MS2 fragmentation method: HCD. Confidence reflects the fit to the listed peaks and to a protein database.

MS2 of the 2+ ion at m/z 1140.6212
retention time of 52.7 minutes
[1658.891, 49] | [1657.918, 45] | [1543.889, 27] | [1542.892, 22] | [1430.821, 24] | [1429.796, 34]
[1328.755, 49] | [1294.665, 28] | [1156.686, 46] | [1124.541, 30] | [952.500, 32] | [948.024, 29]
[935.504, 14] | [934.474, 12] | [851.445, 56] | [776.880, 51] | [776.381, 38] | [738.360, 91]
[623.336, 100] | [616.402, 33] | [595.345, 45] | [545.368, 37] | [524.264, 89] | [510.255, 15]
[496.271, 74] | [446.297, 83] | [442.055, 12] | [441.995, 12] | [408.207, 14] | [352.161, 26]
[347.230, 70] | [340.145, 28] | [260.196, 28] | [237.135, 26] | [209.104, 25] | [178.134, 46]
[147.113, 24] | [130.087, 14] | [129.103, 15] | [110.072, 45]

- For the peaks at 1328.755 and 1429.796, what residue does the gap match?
  Delta = 101.041; match: threonine (T) (residue mass 101.048).

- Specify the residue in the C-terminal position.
  K = lysine.

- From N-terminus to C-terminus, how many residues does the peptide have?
  It has 22 residues.

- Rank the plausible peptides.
  LAMAHVDLTGDGLQELAVVSLK
Confidence: near certain

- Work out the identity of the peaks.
  147.113 → y1
260.196 → y2
347.230 → y3
446.297 → y4
545.368 → y5
616.402 → y6
1156.686 → y11
1328.755 → y13
1429.796 → y14
1542.892 → y15
1657.918 → y16
524.264 → b5
623.336 → b6
738.360 → b7
851.445 → b8
952.500 → b9
1124.541 → b11
1294.665 → b13
776.381 → b15++
129.103 → y1-H2O
130.087 → y1-NH3
934.474 → b9-H2O
496.271 → a5
595.345 → a6
209.104 → int(AH)
237.135 → int(HV)
340.145 → int(MAH)
352.161 → int(HVD)
110.072 → immonium H
776.880 → b15++ isotope
1543.889 → y15 isotope